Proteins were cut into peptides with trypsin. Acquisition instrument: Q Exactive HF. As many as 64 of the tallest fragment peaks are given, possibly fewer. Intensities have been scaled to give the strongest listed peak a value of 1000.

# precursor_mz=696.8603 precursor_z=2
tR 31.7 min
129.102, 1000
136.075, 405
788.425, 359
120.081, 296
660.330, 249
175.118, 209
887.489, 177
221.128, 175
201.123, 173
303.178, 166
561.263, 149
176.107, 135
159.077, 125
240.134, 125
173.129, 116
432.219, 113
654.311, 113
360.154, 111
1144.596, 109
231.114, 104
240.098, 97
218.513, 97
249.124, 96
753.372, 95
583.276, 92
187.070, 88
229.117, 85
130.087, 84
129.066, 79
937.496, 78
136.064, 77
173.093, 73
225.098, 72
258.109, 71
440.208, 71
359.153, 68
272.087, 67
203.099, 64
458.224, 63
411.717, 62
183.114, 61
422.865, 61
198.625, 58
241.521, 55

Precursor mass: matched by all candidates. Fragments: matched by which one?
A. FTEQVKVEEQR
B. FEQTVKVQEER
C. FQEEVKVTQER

A, peptide FTEQVKVEEQR. The b and y ions that match come to 9 for A, 5 for B and 2 for C.

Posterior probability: 0.99
Peak annotations: y1 175.118; y2 303.178; y3 432.219; y4 561.263; y5 660.330; y6 788.425; y7 887.489; y9 1144.596; b2 249.124; b2-H2O 231.114; b3-H2O 360.154; a2 221.128; internal TEQ 359.153; internal TEQV 458.224; Imm-F 120.081